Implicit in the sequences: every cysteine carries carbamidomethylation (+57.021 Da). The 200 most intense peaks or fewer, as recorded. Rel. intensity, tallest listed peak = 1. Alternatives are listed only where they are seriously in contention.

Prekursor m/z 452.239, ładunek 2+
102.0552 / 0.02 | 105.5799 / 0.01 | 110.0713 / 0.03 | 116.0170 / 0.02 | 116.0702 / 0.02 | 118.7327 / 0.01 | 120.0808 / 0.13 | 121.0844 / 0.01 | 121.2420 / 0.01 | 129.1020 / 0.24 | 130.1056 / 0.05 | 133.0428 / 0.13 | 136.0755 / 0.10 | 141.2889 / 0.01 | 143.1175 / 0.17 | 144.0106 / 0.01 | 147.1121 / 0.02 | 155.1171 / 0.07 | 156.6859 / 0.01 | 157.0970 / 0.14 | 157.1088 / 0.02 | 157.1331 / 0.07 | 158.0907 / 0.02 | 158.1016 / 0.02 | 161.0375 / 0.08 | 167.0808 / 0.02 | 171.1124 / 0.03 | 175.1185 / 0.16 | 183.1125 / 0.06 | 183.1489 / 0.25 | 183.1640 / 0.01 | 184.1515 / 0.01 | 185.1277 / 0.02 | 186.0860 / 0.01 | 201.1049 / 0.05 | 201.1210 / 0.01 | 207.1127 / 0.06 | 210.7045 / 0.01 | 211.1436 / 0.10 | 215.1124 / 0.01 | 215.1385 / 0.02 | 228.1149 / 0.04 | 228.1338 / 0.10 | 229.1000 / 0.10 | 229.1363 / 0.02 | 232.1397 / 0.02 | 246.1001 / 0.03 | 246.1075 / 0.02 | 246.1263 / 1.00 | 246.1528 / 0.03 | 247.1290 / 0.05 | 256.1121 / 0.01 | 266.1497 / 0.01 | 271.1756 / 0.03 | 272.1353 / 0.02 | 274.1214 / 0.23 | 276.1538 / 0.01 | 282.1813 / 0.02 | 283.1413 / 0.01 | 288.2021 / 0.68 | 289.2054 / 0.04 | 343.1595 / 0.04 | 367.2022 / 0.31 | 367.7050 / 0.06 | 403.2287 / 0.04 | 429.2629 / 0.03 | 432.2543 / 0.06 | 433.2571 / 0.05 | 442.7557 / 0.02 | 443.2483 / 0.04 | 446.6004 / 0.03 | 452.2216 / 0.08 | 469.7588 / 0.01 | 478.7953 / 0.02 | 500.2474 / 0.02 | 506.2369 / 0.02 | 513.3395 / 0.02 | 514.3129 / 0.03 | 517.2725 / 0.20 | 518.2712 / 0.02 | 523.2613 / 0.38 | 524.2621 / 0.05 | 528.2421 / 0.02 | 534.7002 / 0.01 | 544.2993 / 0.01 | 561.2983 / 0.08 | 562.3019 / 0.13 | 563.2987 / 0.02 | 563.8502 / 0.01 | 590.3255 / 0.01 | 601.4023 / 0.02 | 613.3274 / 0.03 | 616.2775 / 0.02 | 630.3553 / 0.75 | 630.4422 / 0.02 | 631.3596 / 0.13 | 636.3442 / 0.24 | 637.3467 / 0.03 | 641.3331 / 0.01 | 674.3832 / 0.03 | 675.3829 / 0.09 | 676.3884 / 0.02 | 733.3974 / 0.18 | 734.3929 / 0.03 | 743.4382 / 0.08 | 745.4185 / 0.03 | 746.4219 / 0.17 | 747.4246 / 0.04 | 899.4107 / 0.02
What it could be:
1. CIINDIR	0.99
PTMs: only the fixed ones | Formula: C37H66N12O12S | Explained intensity: 45% | Bond coverage: 6 of 6 | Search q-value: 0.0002 | Source protein: Thaumatin-like protein (AXG93_2841s1270, A0A176WTI6) | Location: 148-154 | Protein's organism: Marchantia polymorpha | Measured neutral mass: 902.463 Da
Annotation:
133.0428	a(1)
157.1088	y(1)-H2O
158.0907	y(1)-NH3
175.1185	y(1)
228.1338	internal IN
229.1363	internal IN M+1
246.1263	a(2)
247.1290	a(2) M+1
256.1121	b(2)-H2O
271.1756	y(2)-NH3
274.1214	b(2)
288.2021	y(2)
289.2054	y(2) M+1
343.1595	internal IND
403.2287	y(3)
500.2474	y(4)-NH3
517.2725	y(4)
518.2712	y(4) M+1
613.3274	y(5)-NH3
616.2775	b(5)
630.3553	y(5)
631.3596	y(5) M+1
743.4382	y(6)

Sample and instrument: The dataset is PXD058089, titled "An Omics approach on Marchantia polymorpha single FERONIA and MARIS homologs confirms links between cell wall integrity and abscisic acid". Sample source (organism): Marchantia polymorpha. Sample details: run type: fraction series; material: thallus with rhizoids; pooled conditions: Tak-1, Tak-2, Mpfer-1, Mpmri-1; extract: strong cation exchange fractionation; fraction: SCX fraction 8. Cleavage enzyme: trypsin. Acquired on Q Exactive Plus with HCD.